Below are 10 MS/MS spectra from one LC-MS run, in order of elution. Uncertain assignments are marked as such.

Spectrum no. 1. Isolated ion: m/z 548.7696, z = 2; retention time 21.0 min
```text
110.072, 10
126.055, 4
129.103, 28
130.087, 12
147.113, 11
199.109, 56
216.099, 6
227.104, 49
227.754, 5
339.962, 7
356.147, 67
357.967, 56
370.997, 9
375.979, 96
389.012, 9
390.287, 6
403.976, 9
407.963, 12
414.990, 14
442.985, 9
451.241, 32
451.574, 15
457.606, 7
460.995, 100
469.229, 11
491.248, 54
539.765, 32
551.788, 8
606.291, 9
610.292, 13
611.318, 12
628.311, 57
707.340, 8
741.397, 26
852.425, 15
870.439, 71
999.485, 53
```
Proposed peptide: PEEIHTNEK (0.99)
Formula: C46H73N13O18
Theoretical neutral mass: 1095.5197 Da
Matched intensity: 59%
Bond coverage: 7 of 8
Protein match: Myotubularin-related protein 12 (MTMR12, Q9C0I1)
Fragment ions:
* 870.44 = y7
* 356.15 = b3
* 628.31 = y5
* 199.11 = a2
* 491.25 = y4
* 999.49 = y8
* 227.10 = b2
* 539.77 = p-H2O++
* 129.10 = y1-H2O
* 741.40 = y6
* 852.43 = y7-H2O
* 610.29 = y5-H2O
* 130.09 = y1-NH3
* 147.11 = y1
* 469.23 = b4
* 110.07 = immonium H
* 606.29 = b5
* 707.34 = b6
* 216.10 = internal TN

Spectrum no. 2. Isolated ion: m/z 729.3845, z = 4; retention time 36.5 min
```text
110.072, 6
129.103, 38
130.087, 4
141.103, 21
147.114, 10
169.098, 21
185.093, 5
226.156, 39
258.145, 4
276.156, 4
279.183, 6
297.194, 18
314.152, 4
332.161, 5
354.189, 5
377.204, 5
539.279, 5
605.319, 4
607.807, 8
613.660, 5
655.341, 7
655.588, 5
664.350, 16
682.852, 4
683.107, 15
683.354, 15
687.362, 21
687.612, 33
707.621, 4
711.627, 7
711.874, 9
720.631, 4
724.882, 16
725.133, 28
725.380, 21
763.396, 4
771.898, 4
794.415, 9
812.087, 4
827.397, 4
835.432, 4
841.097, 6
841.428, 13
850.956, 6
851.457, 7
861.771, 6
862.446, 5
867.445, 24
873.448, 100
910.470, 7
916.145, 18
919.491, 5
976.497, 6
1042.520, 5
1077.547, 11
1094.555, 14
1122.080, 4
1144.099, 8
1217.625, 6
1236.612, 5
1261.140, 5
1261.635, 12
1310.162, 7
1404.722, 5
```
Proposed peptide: APKPSFVSYVRPEEIHTNEKEVTEK (0.99)
Formula: C130H204N34O42
Theoretical neutral mass: 2913.4872 Da
Matched intensity: 82%
Bond coverage: 15 of 24
Protein match: Myotubularin-related protein 12 (MTMR12, Q9C0I1)
Fragment ions:
* 873.45 = y22+++
* 226.16 = internal PK
* 129.10 = y1-H2O
* 687.61 = y23++++ isotope
* 725.13 = p-NH3++++
* 169.10 = b2
* 687.36 = y23++++
* 141.10 = a2
* 725.38 = p-NH3++++ isotope
* 297.19 = b3
* 916.15 = y23+++
* 724.88 = p-H2O++++
* 664.35 = y11++
* 1094.56 = y18++
* 841.43 = y21+++ isotope
* 1261.64 = y21++ isotope
* 1077.55 = y9
* 147.11 = y1
* 711.87 = y24++++ isotope
* 794.42 = b14++
* 607.81 = y10++
* 1144.10 = y19++
* 655.34 = y11-H2O++
* 711.63 = y24++++
* 851.46 = b15++ isotope
* 1217.63 = y20++
* 841.10 = y21+++
* 110.07 = immonium H
* 279.18 = b3-H2O
* 976.50 = y8
* 850.96 = b15++
* 332.16 = internal PSF
* 539.28 = y9++
* 377.20 = y3
* 919.49 = b16++
* 1261.14 = y21++
* 185.09 = internal PS
* 1042.52 = y17-NH3++
* 314.15 = internal PSF-H2O
* 258.15 = y2-H2O
* 605.32 = y5
* 276.16 = y2
* 130.09 = y1-NH3
* 812.09 = y20+++

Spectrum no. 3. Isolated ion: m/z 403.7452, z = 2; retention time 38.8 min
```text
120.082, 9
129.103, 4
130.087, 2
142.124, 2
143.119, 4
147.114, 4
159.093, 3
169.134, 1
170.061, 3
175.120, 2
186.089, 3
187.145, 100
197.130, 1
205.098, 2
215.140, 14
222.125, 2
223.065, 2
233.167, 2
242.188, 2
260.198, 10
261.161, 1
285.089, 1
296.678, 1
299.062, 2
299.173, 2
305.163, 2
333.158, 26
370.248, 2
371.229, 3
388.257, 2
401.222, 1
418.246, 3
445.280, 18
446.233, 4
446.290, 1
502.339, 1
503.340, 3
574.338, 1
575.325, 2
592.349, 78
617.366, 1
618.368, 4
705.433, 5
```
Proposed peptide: TLFGQLK (0.99)
Formula: C38H63N9O10
Theoretical neutral mass: 805.4698 Da
Matched intensity: 88%
Bond coverage: 6 of 6
Protein match: Myotubularin-related protein 12 (MTMR12, Q9C0I1)
Fragment ions:
* 187.15 = a2
* 592.35 = y5
* 333.16 = internal FGQ
* 445.28 = y4
* 215.14 = b2
* 260.20 = y2
* 120.08 = immonium F
* 705.43 = y6
* 129.10 = y1-H2O
* 147.11 = y1
* 186.09 = internal GQ
* 371.23 = y3-NH3
* 299.17 = internal GQL
* 233.17 = internal LF-CO
* 370.25 = y3-H2O
* 575.33 = y5-NH3
* 205.10 = internal FG
* 242.19 = y2-H2O
* 388.26 = y3
* 130.09 = y1-NH3
* 197.13 = b2-H2O
* 401.22 = b4-H2O
* 261.16 = internal LF
* 296.68 = y5++

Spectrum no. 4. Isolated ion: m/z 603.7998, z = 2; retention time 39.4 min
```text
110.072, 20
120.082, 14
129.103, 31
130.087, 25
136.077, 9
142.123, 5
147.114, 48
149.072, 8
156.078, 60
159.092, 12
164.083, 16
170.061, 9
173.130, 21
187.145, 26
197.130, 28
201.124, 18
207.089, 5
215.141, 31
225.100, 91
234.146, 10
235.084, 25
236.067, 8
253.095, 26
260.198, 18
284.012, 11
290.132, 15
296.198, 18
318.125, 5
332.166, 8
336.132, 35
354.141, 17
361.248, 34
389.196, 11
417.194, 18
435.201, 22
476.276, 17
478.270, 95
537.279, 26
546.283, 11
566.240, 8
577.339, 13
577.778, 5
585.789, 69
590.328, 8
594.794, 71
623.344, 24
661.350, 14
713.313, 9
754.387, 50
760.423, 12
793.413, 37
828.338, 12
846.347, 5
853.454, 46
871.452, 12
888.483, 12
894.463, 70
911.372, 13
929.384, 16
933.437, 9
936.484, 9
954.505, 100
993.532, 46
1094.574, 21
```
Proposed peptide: N[Deamidated]HTVMFDTLK (0.99)
Formula: C53H83N13O17S
Theoretical neutral mass: 1205.5751 Da
Matched intensity: 59%
Bond coverage: 9 of 9
Protein match: Myotubularin-related protein 12 (MTMR12, Q9C0I1)
Fragment ions:
* 954.51 = y8
* 225.10 = a2
* 594.79 = p-H2O++
* 754.39 = y6
* 147.11 = y1
* 853.45 = y7
* 336.13 = b3-H2O
* 361.25 = y3
* 129.10 = y1-H2O
* 215.14 = internal TL
* 197.13 = internal TL-H2O
* 537.28 = y9-H2O++
* 187.15 = internal TL-CO
* 253.10 = b2
* 235.08 = b2-H2O
* 130.09 = y1-NH3
* 623.34 = y5
* 435.20 = b4-H2O
* 173.13 = internal TV-CO
* 110.07 = immonium H
* 201.12 = internal TV
* 260.20 = y2
* 354.14 = b3
* 476.28 = y4
* 929.38 = b8-H2O
* 120.08 = immonium F
* 828.34 = b7-H2O
* 546.28 = y9++
* 713.31 = b6-H2O
* 936.48 = y8-H2O
* 332.17 = internal TVM
* 236.07 = b2-NH3
* 566.24 = b5-H2O
* 846.35 = b7

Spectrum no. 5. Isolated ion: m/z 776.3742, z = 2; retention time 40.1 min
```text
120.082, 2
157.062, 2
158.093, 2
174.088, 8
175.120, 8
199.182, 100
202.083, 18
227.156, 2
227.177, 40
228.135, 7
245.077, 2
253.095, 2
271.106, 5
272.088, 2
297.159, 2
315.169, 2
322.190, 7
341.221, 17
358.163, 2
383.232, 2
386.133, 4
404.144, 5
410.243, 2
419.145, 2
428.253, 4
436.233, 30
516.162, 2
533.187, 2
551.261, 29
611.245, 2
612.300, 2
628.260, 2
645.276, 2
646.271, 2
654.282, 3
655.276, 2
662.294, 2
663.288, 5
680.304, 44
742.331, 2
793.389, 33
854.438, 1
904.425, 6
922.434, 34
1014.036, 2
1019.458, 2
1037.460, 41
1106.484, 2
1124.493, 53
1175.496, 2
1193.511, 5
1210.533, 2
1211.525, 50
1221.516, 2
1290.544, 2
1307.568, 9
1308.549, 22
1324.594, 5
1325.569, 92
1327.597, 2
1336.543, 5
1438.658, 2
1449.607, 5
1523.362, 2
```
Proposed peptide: LINSSDELQ[Deamidated]DNFR (0.99)
Formula: C65H102N18O26
Theoretical neutral mass: 1550.7213 Da
Matched intensity: 92%
Bond coverage: 12 of 12
Protein match: Myotubularin-related protein 12 (MTMR12, Q9C0I1)
Fragment ions:
* 199.18 = a2
* 1325.57 = y11
* 1124.49 = y9
* 1211.53 = y10
* 680.30 = y5
* 1037.46 = y8
* 227.18 = b2
* 922.43 = y7
* 793.39 = y6
* 436.23 = y3
* 551.26 = y4
* 1308.55 = y11-NH3
* 202.08 = internal NS
* 341.22 = b3
* 1307.57 = y11-H2O
* 174.09 = internal NS-CO
* 175.12 = y1
* 228.14 = internal IN
* 322.19 = y2
* 904.43 = y7-H2O
* 404.14 = internal NSSD
* 663.29 = y11++
* 1193.51 = y10-H2O
* 428.25 = b4
* 654.28 = y11-H2O++
* 742.33 = b7-NH3
* 662.29 = y5-H2O
* 245.08 = internal DE
* 1106.48 = y9-H2O
* 1019.46 = y8-H2O
* 1438.66 = y12
* 419.15 = internal SSDE
* 120.08 = immonium F
* 315.17 = internal INS
* 612.30 = b6-H2O
* 158.09 = y1-NH3
* 358.16 = internal DEL
* 410.24 = b4-H2O
* 297.16 = internal INS-H2O
* 854.44 = b8-H2O

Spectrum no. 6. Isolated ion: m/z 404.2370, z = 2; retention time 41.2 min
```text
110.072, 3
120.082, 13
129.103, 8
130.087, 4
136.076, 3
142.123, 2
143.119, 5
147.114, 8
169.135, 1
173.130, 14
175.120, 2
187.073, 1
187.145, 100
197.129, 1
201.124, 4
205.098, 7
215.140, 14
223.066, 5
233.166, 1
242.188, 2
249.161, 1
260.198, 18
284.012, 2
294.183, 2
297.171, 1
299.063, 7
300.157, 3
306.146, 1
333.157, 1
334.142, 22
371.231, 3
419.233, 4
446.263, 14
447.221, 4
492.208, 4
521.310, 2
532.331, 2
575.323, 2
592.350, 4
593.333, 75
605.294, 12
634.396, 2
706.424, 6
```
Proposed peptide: TLFGQ[Deamidated]LK (0.99)
Formula: C38H62N8O11
Theoretical neutral mass: 806.4538 Da
Matched intensity: 78%
Bond coverage: 6 of 6
Protein match: Myotubularin-related protein 12 (MTMR12, Q9C0I1)
Fragment ions:
* 187.15 = a2
* 593.33 = y5
* 334.14 = internal FGQ[Deamidated]
* 260.20 = y2
* 215.14 = b2
* 446.26 = y4
* 120.08 = immonium F
* 147.11 = y1
* 129.10 = y1-H2O
* 205.10 = internal FG
* 706.42 = y6
* 419.23 = b4
* 130.09 = y1-NH3
* 300.16 = internal GQ[Deamidated]L
* 371.23 = y3-H2O
* 242.19 = y2-H2O
* 187.07 = internal GQ[Deamidated]
* 297.17 = y5++
* 197.13 = b2-H2O

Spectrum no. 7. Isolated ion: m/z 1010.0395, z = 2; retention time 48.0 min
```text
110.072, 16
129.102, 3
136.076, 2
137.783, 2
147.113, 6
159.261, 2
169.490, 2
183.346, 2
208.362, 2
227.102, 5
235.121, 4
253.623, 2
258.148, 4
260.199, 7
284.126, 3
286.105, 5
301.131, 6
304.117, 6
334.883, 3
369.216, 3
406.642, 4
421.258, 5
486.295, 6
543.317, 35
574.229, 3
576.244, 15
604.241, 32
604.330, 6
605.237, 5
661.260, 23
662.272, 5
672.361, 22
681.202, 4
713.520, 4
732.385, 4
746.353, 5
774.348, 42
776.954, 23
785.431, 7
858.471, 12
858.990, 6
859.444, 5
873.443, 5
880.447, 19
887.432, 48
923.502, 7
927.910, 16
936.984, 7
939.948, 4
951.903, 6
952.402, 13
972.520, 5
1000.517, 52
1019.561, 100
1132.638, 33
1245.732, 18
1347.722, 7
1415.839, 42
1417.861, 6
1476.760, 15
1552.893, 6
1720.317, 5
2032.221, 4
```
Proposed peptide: STDYHGLLLPHIEGPEIK (0.99)
Formula: C92H143N23O28
Theoretical neutral mass: 2018.0473 Da
Matched intensity: 82%
Bond coverage: 12 of 17
Protein match: Myotubularin-related protein 12 (MTMR12, Q9C0I1)
Fragment ions:
* 1019.56 = y9
* 1000.52 = b9
* 887.43 = b8
* 774.35 = b7
* 1415.84 = y13
* 543.32 = y5
* 1132.64 = y10
* 604.24 = b5
* 776.95 = y14++
* 661.26 = b6
* 672.36 = y6
* 880.45 = b16++
* 1245.73 = y11
* 110.07 = immonium H
* 576.24 = a5
* 1476.76 = b13
* 858.47 = y15++
* 1347.72 = b12
* 936.98 = b17++
* 260.20 = y2
* 304.12 = b3
* 486.30 = y4
* 301.13 = internal YH
* 147.11 = y1
* 1552.89 = y14
* 421.26 = internal HGLL
* 746.35 = a7
* 286.11 = b3-H2O
* 972.52 = a9
* 227.10 = internal PE
* 235.12 = internal PH
* 284.13 = internal EGP
* 129.10 = y1-H2O
* 136.08 = immonium Y

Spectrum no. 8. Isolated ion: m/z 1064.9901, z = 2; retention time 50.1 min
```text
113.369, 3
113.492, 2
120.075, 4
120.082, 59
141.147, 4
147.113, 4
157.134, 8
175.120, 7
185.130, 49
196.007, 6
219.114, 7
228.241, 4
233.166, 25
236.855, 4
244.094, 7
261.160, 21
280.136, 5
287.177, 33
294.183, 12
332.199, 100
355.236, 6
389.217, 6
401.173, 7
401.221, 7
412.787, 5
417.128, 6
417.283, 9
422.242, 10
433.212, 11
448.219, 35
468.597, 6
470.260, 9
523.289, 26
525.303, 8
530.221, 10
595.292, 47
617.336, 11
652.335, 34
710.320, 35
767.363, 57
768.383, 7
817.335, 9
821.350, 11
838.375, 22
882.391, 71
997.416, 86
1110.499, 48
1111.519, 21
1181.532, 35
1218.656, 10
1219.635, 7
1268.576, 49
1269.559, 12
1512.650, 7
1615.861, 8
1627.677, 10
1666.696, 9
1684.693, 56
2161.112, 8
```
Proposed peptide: IAFLGDDESALDN[Deamidated]DETQFK (0.99)
Formula: C92H137N21O37
Theoretical neutral mass: 2127.9484 Da
Matched intensity: 68%
Bond coverage: 16 of 18
Protein match: Myotubularin-related protein 12 (MTMR12, Q9C0I1)
Fragment ions:
* 332.20 = b3
* 997.42 = y8
* 882.39 = y7
* 120.08 = immonium F
* 767.36 = y6
* 1684.69 = y15
* 185.13 = b2
* 1268.58 = y11
* 1110.50 = y9
* 1181.53 = y10
* 652.34 = y5
* 523.29 = y4
* 233.17 = internal FL-CO
* 261.16 = internal FL
* 294.18 = y2
* 617.34 = b6
* 433.21 = internal FLGD
* 422.24 = y3
* 1627.68 = y14
* 1666.70 = y15-H2O
* 157.13 = a2
* 1512.65 = y13
* 219.11 = internal AF
* 417.13 = internal GDDE
* 147.11 = y1

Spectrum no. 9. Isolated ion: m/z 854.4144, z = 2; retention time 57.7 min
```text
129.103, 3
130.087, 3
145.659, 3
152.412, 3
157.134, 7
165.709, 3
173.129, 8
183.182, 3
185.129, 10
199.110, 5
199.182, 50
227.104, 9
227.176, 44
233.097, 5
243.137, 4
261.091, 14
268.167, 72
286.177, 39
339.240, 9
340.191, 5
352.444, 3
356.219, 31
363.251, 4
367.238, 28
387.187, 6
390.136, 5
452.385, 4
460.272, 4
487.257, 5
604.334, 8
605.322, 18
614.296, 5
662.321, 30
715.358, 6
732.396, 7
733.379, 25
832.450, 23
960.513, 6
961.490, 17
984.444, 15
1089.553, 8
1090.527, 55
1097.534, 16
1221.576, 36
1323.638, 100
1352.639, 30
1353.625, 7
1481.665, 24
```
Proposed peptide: LLEMMEEVQ[Deamidated]SLQEK (0.65); else LLEMMEEVQSLQ[Deamidated]EK (0.25)
The doubt is over which residue is modified.
Protein match: Myotubularin-related protein 12 (MTMR12, Q9C0I1)
Fragment ions, assuming the first:
* 1090.53 = y9
* 199.18 = a2
* 227.18 = b2
* 1221.58 = y10
* 356.22 = b3
* 1352.64 = y11
* 733.38 = y6
* 1481.67 = y12
* 832.45 = y7
* 961.49 = y8
* 261.09 = internal EM
* 604.33 = y5
* 387.19 = y3-NH3
* 715.36 = y6-H2O
* 487.26 = b4
* 390.14 = internal MEE
* 233.10 = internal EM-CO
* 243.14 = internal LE
* 129.10 = y1-H2O
* 130.09 = y1-NH3

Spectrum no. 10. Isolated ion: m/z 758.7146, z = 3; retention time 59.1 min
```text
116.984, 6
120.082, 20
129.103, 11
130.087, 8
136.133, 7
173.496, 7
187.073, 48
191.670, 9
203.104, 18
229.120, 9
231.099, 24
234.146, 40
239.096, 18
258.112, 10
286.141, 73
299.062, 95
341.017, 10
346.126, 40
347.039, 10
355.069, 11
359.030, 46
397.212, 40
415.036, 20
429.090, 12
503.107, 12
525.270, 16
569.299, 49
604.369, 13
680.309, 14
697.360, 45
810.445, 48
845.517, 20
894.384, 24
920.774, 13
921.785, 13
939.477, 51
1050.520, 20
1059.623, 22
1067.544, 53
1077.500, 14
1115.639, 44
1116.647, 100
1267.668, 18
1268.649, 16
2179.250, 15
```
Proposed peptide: TEDLSSNFLSLQEIQTAYSK (0.99)
Formula: C99H156N24O37
Theoretical neutral mass: 2273.1063 Da
Matched intensity: 46%
Bond coverage: 11 of 19
Protein match: Myotubularin-related protein 12 (MTMR12, Q9C0I1)
Fragment ions:
* 1067.54 = y9
* 939.48 = y8
* 569.30 = y5
* 810.45 = y7
* 697.36 = y6
* 346.13 = b3
* 234.15 = y2
* 397.21 = y3
* 231.10 = b2
* 894.38 = b8
* 1050.52 = y9-NH3
* 120.08 = immonium F
* 203.10 = a2
* 1267.67 = y11
* 525.27 = y9-H2O++
* 1077.50 = b10-NH3
* 129.10 = y1-H2O
* 258.11 = internal QE
* 229.12 = internal DL
* 130.09 = y1-NH3

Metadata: The analysed material came from Homo sapiens. Proteins were cut into peptides with trypsin. Fragmentation: HCD.